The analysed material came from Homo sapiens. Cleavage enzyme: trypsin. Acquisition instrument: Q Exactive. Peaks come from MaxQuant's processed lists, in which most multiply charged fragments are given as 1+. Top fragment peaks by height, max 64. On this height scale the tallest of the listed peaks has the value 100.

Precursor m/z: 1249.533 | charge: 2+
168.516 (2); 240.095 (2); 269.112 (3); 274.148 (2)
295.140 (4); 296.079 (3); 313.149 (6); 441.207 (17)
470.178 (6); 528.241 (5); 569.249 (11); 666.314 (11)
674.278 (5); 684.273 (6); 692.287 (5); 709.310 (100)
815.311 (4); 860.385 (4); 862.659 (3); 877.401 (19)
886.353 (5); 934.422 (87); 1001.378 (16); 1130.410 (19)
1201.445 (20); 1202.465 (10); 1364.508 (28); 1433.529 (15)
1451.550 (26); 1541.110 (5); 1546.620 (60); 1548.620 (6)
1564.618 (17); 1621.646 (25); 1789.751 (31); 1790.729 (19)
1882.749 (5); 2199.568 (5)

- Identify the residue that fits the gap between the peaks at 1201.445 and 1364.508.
  The spacing comes out at 163.063. That corresponds to tyrosine (Y), residue mass 163.063.

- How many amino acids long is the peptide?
  A total of 23 residues.

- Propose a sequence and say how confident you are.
  - NSMHVDMADEAYSIGPAPSQQSY | confident, 99%

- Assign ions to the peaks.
  269.112 is y2 | 295.140 is internal PSQ-H2O | 313.149 is internal PSQ | 441.207 is internal PSQQ | 470.178 is b4 | 528.241 is internal PSQQS | 569.249 is b5 | 684.273 is b6 | 692.287 is y6-NH3 | 709.310 is y6 | 815.311 is b7 | 860.385 is y8-NH3 | 877.401 is y8 | 886.353 is b8 | 934.422 is y9 | 1001.378 is b9 | 1130.410 is b10 | 1201.445 is b11 | 1364.508 is b12 | 1433.529 is b13-H2O | 1451.550 is b13 | 1546.620 is b14-H2O | 1564.618 is b14 | 1621.646 is b15 | 1789.751 is b17

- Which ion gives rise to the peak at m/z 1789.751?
  The ion b17 gives the peak at m/z 1789.751; it corresponds to the first 17 residues (NSMHVDMADEAYSIGPA), charge 1+.

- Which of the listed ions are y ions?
  y2, y6, y8 and y9.

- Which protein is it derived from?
  Methylcrotonoyl-CoA carboxylase subunit alpha, mitochondrial (MCCC1, Q96RQ3), residues 85 to 107.

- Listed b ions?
  b4, b5, b6, b7, b8, b9, b10, b11, b12, b13, b14, b15 and b17.